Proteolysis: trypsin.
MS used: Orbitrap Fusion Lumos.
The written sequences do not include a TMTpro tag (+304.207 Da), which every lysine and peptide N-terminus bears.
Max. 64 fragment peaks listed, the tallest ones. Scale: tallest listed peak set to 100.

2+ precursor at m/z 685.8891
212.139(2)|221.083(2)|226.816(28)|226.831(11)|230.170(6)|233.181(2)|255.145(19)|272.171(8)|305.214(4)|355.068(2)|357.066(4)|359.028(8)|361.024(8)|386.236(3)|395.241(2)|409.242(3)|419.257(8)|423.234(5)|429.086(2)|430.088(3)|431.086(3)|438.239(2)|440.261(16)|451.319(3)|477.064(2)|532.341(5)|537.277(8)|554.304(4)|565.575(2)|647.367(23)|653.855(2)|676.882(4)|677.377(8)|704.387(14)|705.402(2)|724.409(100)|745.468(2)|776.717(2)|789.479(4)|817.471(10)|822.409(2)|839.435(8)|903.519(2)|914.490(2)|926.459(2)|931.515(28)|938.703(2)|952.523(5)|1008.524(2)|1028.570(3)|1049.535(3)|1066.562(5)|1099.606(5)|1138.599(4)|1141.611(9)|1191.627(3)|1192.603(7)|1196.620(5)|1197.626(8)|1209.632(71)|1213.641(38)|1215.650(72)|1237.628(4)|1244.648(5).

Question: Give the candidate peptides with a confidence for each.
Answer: NLDGINPAPR, high

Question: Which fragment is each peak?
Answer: 724.41 y7, 931.52 b6, 647.37 b3, 255.15 y2-NH3, 440.26 y4, 704.39 b4, 817.47 b5, 677.38 precursor-NH3++, 272.17 y2, 537.28 y5-NH3, 419.26 b1, 839.44 y8, 1099.61 b8, 423.23 y4-NH3, 952.52 y9, 532.34 b2, 554.30 y5, 789.48 a5, 676.88 precursor-H2O++, 305.21 whole tag, 1028.57 b7, 822.41 y8-NH3, 903.52 a6, 914.49 b6-NH3

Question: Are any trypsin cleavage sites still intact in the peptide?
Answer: No.

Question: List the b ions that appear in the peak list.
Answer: b1, b2, b3, b4, b5, b6, b7 and b8.

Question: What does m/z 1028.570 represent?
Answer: m/z 1028.570 is due to b7, that is, the first 7 residues (NLDGINP), charge 1+.

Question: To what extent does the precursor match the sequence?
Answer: The calculated m/z equals 685.8892; accordingly, the error equals -0.1 ppm.